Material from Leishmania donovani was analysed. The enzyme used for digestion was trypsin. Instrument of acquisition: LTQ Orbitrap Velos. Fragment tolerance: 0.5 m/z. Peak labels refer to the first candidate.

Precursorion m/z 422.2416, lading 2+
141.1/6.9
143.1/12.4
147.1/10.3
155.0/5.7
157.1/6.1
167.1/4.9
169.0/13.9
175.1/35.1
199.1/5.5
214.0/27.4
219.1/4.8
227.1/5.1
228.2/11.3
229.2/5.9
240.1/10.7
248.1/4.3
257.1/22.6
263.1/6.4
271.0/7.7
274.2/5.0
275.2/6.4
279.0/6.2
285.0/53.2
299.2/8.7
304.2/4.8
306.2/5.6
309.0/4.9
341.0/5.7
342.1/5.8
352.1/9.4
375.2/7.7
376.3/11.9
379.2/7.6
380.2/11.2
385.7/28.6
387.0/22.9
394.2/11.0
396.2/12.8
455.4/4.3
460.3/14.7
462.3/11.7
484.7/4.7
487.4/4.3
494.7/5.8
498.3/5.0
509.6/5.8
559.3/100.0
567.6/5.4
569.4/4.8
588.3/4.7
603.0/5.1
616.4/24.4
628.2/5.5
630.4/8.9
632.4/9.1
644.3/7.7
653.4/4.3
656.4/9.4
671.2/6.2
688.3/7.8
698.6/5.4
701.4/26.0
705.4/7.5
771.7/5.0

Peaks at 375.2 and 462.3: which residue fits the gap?
Spacing 87.1 -> serine (S), residue mass 87.0.

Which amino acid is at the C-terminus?
Arginine, i.e. R.

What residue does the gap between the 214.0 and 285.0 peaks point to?
A residue mass of 71.0, that of alanine (A), matches the observed gap of 71.0.

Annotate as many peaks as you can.
175.1 -> y1; 375.2 -> y3; 462.3 -> y4; 559.3 -> y5; 630.4 -> y6; 701.4 -> y7; 387.0 -> y8 2+; 143.1 -> b2; 214.0 -> b3; 285.0 -> b4; 157.1 -> y1-H2O; 257.1 -> a4

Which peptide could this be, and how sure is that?
AAAAPSSLR (99%)

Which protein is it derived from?
NAD dependent epimerase/dehydratase family protein (CGC20_20995, A0A3S7X885), residues 475 to 483.

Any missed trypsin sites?
No, none.